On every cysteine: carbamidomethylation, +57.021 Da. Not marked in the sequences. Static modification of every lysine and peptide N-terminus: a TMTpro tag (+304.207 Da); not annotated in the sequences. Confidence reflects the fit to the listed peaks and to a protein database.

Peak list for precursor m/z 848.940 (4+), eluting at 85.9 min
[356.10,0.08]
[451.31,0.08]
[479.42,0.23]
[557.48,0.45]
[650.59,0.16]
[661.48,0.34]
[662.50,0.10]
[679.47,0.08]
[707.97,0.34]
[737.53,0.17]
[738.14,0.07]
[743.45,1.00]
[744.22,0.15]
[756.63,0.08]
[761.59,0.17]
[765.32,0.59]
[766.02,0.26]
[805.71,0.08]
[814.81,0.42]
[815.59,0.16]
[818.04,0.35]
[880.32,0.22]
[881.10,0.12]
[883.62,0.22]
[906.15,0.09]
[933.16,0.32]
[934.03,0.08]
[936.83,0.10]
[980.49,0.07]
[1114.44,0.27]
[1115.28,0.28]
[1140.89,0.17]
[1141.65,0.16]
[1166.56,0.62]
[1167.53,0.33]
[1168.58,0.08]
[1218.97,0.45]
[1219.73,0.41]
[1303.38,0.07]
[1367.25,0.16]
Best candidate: LNFN[+0.9840]GEGEPEELMVDNWRPAQPLK
Confidence: 85%
Formula: C139[13C]14H236N34[15N]4O46S | Calculated mass: 3391.7368 Da | Matched intensity: 70% | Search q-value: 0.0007 | Source protein: Carbonic anhydrase 2 (CA2, P00918) | Position in protein: 228-251 | Protein's organism: Homo sapiens | Measured neutral mass: 3391.731 Da
Annotated peaks: 451.31 y1 | 479.42 y6^2 | 557.48 y7^2 | 650.59 y8^2 | 661.48 y3 | 662.50 y3 iso1 | 679.47 b3 | 743.45 y16^3 | 761.59 b11^2 | 765.32 y10^2 | 814.81 y11^2 | 818.04 b12^2 | 880.32 y12^2 | 883.62 b13^2 | 933.16 b14^2 | 936.83 y13^2 | 980.49 b6 | 1114.44 y16^2 | 1140.89 b17^2 | 1166.56 b8 | 1167.53 b8 iso1 | 1218.97 b18^2

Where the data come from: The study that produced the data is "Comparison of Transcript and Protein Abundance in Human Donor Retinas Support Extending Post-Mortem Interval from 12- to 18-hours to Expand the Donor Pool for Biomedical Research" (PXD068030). The sample comes from Homo sapiens. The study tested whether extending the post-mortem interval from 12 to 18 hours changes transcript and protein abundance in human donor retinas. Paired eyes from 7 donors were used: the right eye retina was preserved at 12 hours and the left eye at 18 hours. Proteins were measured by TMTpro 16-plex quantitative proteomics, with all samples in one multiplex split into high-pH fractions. Sample details: material: retina (macular punch inferior to fovea); mixed in multiplex: post-mortem interval 12 h and 18 h, 7 donors; fraction: high pH fraction 26% acetonitrile. Digestion enzyme: trypsin. Fragment spectra were generated by CID and measured on Orbitrap Eclipse. The fragment scans are low resolution (about ±0.5 m/z).